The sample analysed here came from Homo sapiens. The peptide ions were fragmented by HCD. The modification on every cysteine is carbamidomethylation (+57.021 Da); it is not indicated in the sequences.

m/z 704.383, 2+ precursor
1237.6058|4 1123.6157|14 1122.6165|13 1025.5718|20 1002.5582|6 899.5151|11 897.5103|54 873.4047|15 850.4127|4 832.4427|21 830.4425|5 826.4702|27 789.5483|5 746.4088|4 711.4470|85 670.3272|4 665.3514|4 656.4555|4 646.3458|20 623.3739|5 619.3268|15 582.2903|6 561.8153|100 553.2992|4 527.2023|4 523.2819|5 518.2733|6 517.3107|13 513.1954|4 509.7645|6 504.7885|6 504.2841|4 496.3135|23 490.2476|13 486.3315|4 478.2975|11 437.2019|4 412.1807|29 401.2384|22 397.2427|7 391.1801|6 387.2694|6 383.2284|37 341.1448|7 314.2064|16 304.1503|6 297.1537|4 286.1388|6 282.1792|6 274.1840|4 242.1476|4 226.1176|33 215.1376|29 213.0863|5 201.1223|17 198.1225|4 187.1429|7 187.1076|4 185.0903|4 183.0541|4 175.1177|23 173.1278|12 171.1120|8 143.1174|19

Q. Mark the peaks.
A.
| m/z | ion |
|---|---|
| 175.1177 | y1+ +R |
| 274.1840 | y2+ +V |
| 387.2694 | y3+ +L |
| 486.3315 | y4+ +V |
| 711.4470 | y6+ +PQ |
| 826.4702 | y7+ +D |
| 897.5103 | y8+ +A |
| 1025.5718 | y9+ +Q |
| 1122.6165 | y10+ +P |
| 561.8153 | y10++ |
| 619.3268 | y11++ +D |
| 171.1120 | b2+ +GL |
| 286.1388 | b3+ +D |
| 582.2903 | b6+ +PQA |
| 504.2841 | y9-H2O++ |
| 553.2992 | y10-NH3++ |
| 143.1174 | a2+ |
| 185.0903 | DP-CO internal |
| 198.1225 | PQ-CO internal |
| 213.0863 | DP internal |
| 226.1176 | PQ internal |
| 297.1537 | PQA internal |
| 341.1448 | DPQ internal |
| 412.1807 | DPQA internal |
| 1123.6157 | y10+ M+1 |

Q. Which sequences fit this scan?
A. {"GLDPQADPQVLVR": "secure, 99%"}

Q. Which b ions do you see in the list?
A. b2, b3 and b6.

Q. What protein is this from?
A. Cell cycle and apoptosis regulator protein 2 (CCAR2, Q8N163), residues 370 to 382.

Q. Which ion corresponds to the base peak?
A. m/z 561.8153: y10++, the last 10 residues (PQADPQVLVR), charge 2+.

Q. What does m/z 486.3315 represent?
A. m/z 486.3315 is labelled y4+, which refers to the last 4 residues (VLVR), charge 1+.